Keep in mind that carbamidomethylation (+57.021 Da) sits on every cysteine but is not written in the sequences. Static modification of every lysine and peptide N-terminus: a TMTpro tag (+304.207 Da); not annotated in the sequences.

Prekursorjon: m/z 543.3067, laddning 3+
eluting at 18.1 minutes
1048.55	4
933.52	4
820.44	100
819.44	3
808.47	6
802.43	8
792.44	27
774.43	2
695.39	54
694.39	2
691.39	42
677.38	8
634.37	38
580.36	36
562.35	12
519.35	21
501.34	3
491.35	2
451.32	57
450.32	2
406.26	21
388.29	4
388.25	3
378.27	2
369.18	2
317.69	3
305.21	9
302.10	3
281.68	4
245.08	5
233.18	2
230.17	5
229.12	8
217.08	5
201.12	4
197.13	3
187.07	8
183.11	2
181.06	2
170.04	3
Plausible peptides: {"TLDGELDEK": "almost certain, 99%"}
Molecular formula: C58[13C]14H120N12[15N]4O25
Theoretical neutral mass: 1626.8962 Da
Error: +1.3 ppm
Matched intensity: 93%
Backbone bonds with an ion: 8 of 8
From protein: Laminin subunit beta-1 (Lamb1, P02469)
Location: 1689-1697
Organism: Mus musculus
Observed mass: 1626.898 Da
Annotation: 187.07 [int(GE)], 201.12 [int(LD-28)], 217.08 [int(DE-28)], 229.12 [int(LD)], 245.08 [int(DE)], 281.68 [y2-18^2+], 302.10 [int(DGE)], 305.21 [whole tag], 378.27 [a1], 406.26 [b1], 451.32 [y1], 491.35 [a2], 501.34 [b2-18], 519.35 [b2], 562.35 [y2-18], 580.36 [y2], 634.37 [b3], 677.38 [y3-18], 691.39 [b4], 695.39 [y3], 792.44 [a5], 802.43 [b5-18], 808.47 [y4], 820.44 [b5], 933.52 [b6], 1048.55 [b7]

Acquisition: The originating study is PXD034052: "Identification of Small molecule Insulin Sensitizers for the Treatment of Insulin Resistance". The sample comes from Mus musculus. Proteins were subjected to digestion with trypsin. Spectra from Orbitrap Eclipse, fragmentation method HCD.